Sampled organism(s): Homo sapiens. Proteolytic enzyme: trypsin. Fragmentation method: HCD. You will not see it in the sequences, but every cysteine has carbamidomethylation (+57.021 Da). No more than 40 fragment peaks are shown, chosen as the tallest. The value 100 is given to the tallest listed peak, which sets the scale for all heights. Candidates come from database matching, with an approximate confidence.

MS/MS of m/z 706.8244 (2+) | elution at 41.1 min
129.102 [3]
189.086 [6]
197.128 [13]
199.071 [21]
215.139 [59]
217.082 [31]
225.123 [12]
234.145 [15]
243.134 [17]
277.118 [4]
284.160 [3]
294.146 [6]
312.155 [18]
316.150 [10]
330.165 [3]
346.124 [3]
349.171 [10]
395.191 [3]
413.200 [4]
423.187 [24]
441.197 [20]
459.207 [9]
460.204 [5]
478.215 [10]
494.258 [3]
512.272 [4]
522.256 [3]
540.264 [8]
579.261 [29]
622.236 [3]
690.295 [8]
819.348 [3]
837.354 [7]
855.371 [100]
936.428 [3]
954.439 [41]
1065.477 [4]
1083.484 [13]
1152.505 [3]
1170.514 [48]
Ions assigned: y2 +SK = 234.145; y3 +D = 349.171; y4 +E = 478.215; y5 +T = 579.261; y7 +FE = 855.371; y8 +V = 954.439; y9 +E = 1083.484; y10 +S = 1170.514; b2 +Q[+0.9840]L = 243.134; b3 +S = 330.165; b4 +E = 459.207; y1-H2O = 129.102; y4-H2O = 460.204; y6-H2O = 690.295; y7-H2O = 837.354; y8-H2O = 936.428; y9-H2O = 1065.477; y10-H2O = 1152.505; b2-H2O = 225.123; b3-H2O = 312.155; b4-H2O = 441.197; b5-H2O = 540.264; a2 = 215.139; internal-SE-CO = 189.086; internal-SE-H2O = 199.071; internal-SE = 217.082; internal-FE = 277.118; internal-SEV = 316.150; internal-TED = 346.124
Rank 1: Q[+0.9840]LSEVFETEDSK, probability 0.99
Modified residues: deamidation on Q1; Theoretical neutral mass: 1411.6355 Da; Precursor error: -0.9 ppm; Backbone bonds with an ion: 8 of 11